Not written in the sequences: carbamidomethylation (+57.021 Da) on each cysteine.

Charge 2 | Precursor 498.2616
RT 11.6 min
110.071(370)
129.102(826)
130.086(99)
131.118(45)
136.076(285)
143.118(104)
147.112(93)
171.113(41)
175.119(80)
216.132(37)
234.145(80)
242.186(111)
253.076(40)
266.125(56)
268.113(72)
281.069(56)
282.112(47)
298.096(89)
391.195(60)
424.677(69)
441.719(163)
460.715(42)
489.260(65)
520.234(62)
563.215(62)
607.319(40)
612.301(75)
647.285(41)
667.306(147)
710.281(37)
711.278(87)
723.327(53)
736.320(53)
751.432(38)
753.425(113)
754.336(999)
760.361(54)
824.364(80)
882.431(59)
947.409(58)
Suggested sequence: LKSFESER (99%)
Modifications: none | Formula: C43H70N12O15 | Calculated mass: 994.5084 Da | Share of listed intensity explained: 36% | Cleavages seen: 6 of 7 | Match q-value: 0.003 | Source protein: Progesterone-induced-blocking factor 1 (PIBF1, Q8WXW3) | Position in protein: 462-469 | Protein's organism: Homo sapiens
Peak assignments:
y1	175.119
y3	391.195
y4	520.234
y5	667.306
y6	754.336
y7	882.431
y7 2+	441.719
b2	242.186
y6-H2O	736.320
p-H2O 2+	489.260

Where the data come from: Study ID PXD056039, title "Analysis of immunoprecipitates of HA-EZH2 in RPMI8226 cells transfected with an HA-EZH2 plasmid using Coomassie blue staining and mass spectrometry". This sample is of Homo sapiens origin. Recorded for this sample: strain: RPMI8226; material: myeloma cell line immunoprecipitate; genotype: transfected with HA-EZH2 plasmid; treatment: anti-HA immunoprecipitation (bait HA-EZH2); extract: anti-HA immunoprecipitate, SDS-PAGE gel band, trypsin digest. Digestion enzyme: trypsin. Spectra were acquired by HCD fragmentation; the instrument was LTQ Orbitrap.